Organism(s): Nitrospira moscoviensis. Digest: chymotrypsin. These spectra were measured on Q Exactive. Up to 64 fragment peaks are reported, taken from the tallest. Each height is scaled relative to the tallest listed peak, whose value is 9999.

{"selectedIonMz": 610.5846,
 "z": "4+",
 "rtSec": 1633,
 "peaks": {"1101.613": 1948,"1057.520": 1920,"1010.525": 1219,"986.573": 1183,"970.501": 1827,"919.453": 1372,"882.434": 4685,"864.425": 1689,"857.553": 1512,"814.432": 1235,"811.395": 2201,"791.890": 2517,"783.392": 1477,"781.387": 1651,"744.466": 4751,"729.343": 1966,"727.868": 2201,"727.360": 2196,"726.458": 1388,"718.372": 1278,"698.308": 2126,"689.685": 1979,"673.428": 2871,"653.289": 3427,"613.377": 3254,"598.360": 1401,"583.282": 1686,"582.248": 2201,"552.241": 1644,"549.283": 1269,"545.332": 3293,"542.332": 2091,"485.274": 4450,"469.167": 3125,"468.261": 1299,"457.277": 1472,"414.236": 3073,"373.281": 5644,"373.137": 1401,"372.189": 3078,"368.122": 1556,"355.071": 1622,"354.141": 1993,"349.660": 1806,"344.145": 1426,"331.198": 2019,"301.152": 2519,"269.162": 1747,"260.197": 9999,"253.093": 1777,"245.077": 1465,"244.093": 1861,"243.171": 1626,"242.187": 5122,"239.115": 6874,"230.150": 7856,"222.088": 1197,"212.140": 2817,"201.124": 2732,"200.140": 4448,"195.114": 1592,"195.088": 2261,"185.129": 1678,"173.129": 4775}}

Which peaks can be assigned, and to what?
[(260.197, "y2 +KL"), (373.281, "y3 +I"), (545.332, "y5 +GD"), (673.428, "y6 +K"), (744.466, "y7 +A"), (857.553, "y8 +I"), (986.573, "y9 +E"), (1101.613, "y10 +D"), (230.150, "b2 +TK"), (331.198, "b3 +T"), (468.261, "b4 +H"), (583.282, "b5 +D"), (698.308, "b6 +D"), (349.660, "b6++"), (811.395, "b7 +L"), (882.434, "b8 +A"), (1010.525, "b9 +K"), (549.283, "b10++ +S"), (727.360, "b13++ +LQD"), (791.890, "b14++ +E"), (689.685, "b19+++"), (242.187, "y2-H2O"), (243.171, "y2-NH3"), (726.458, "y7-H2O"), (212.140, "b2-H2O"), (864.425, "b8-H2O"), (718.372, "b13-H2O++"), (173.129, "int(SL-CO)"), (185.129, "int(LA)"), (200.140, "int(AK)"), (201.124, "int(SL)"), (239.115, "int(TH)"), (244.093, "int(QD)"), (245.077, "int(DE)"), (253.093, "int(HD)"), (301.152, "int(KGD)"), (344.145, "int(DDL)"), (354.141, "int(THD)"), (368.122, "int(HDD)"), (372.189, "int(AKGD)"), (373.137, "int(QDE)"), (414.236, "int(KGDI)"), (457.277, "int(KSLQ)"), (469.167, "int(THDD)"), (727.868, "b13++ M+1")]

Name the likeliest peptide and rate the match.
TKTHDDLAKSLQDEIAKGDIKL
Match probability: 99%
Alternatives: none

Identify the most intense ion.
The signal at m/z 260.197 corresponds to y2, namely the last 2 residues (KL), charge 1+.

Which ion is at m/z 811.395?
Ion b7 is the peak at m/z 811.395: the first 7 residues (TKTHDDL), charge 1+.

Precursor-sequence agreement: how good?
Taking 610.5827 as the calculated m/z, the error equals +3.1 ppm.

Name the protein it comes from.
OmpA-like domain-containing protein (NITMOv2_2507, A0A0K2GD97), residues 354 to 375.